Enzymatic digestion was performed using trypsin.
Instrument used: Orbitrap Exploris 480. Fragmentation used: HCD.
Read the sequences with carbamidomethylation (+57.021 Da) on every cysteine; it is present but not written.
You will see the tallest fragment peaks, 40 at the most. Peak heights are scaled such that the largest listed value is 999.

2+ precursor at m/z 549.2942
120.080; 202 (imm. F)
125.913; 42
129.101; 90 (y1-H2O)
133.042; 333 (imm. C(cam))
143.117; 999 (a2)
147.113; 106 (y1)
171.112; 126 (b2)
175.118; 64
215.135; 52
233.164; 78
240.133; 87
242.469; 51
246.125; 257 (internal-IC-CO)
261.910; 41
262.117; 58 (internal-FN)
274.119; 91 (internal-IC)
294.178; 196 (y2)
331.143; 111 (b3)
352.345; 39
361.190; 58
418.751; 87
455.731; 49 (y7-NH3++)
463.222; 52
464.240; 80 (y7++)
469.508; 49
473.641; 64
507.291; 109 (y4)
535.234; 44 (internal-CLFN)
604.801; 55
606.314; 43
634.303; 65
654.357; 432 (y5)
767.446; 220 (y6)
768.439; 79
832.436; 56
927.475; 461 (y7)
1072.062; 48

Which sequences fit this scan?
GICLFNVFK - 0.99

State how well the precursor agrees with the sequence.
Against the calculated m/z of 549.2942, the error is -0.1 ppm.

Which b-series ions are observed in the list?
b2 and b3.

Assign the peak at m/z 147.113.
The identity of the m/z 147.113 peak is y1: the last residue (K), charge 1+.